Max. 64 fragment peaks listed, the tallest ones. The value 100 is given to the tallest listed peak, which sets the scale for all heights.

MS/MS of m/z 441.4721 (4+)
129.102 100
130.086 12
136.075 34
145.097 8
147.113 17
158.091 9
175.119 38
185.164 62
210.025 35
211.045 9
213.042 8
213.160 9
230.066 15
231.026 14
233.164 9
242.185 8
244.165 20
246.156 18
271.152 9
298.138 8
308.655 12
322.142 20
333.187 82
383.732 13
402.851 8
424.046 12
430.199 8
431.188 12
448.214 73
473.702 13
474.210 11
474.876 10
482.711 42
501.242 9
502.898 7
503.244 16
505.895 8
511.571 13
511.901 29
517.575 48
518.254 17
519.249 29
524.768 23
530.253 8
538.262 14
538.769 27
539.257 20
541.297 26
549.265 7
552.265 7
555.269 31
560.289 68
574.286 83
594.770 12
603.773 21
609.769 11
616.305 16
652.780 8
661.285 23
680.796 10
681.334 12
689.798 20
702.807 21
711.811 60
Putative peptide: not identified

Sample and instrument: The study's record names Homo sapiens and Mus musculus. The peptides result from digestion with trypsin. MS instrument: Q Exactive.